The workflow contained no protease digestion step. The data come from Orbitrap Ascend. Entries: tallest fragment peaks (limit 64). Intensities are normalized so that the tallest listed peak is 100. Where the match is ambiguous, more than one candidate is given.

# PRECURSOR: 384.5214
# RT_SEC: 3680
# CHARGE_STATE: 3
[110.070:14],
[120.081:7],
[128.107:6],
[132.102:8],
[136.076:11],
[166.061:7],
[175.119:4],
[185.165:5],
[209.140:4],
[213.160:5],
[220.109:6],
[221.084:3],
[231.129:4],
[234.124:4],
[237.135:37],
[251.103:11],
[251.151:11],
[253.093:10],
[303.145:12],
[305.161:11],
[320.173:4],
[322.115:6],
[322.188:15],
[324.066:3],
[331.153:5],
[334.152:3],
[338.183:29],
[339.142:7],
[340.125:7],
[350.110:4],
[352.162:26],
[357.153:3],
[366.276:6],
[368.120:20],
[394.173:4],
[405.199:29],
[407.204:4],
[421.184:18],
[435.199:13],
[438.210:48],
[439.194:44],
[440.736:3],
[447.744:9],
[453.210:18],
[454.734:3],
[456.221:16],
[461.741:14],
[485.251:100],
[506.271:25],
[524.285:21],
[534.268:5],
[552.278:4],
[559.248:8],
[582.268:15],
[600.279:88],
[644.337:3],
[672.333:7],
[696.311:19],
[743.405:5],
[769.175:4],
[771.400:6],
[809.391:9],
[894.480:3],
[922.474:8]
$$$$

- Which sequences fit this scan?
  VHDSIDYRF [near certain, 99%]

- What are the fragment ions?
  110.07 = imm(H) | 120.08 = imm(F) | 136.08 = imm(Y) | 209.14 = a2 | 237.14 = b2 | 253.09 = HD internal | 305.16 = y2-NH3 | 320.17 = YR internal | 322.12 = HDS-H2O internal | 322.19 = y2 | 334.15 = b6++ | 340.13 = HDS internal | 352.16 = b3 | 421.18 = b4-H2O | 435.20 = DYR internal | 439.19 = b4 | 453.21 = HDSI internal | 485.25 = y3 | 524.29 = a5 | 534.27 = b5-H2O | 552.28 = b5 | 582.27 = y4-H2O | 600.28 = y4